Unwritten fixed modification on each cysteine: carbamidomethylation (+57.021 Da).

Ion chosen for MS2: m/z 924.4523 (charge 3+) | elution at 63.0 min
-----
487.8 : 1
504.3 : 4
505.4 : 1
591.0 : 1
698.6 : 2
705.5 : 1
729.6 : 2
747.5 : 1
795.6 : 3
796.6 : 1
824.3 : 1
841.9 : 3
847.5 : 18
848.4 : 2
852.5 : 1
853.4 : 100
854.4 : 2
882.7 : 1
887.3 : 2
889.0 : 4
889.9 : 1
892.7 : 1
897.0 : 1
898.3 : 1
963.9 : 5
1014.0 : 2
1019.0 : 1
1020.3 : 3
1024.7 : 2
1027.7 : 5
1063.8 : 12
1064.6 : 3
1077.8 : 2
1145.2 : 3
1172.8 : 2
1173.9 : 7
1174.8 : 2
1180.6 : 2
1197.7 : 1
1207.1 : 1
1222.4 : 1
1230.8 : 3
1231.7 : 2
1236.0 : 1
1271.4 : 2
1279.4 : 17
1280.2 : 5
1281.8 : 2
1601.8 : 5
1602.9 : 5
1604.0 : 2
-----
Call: LTPNGYSLDQCIQTGVDNPGHPFIK
Match confidence: secure
Elemental formula: C122H187N33O39S | Theoretical neutral mass: 2770.3385 Da | Mass error: -1.2 ppm | Intensity explained: 72% | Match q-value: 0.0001 | Source protein: Creatine kinase S-type, mitochondrial (CKMT2, P11009) | Location: 80-104 | Species: Gallus gallus | Measured neutral mass: 2770.335 Da | Stretches of unproven order: L1-T2, D9-Q10, C11-T14, G15-V16, D17-N18, P19-H21, P22-K25
Identified fragments: 853.4 y23+++, 847.5 y23-H2O+++ or y23-NH3+++, 1279.4 y23++, 1063.8 y19++, 1173.9 y21++, 963.9 y17++, 504.3 y4+, 1230.8 y22++, 1145.2 y20++, 841.9 y15++, 1020.3 y18++, 795.6 y7+, 1024.7 y9+, 1180.6 y11+, 796.6 y7+ 13C, 505.4 y4+ 13C

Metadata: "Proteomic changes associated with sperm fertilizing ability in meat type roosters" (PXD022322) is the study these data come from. The sample was prepared from Gallus gallus. Sample details: material: spermatozoa. The protein sample was treated with trypsin for digestion. Tandem mass spectra were obtained on LTQ Orbitrap Velos. Fragments were measured at unit resolution, so match them within 0.5 m/z.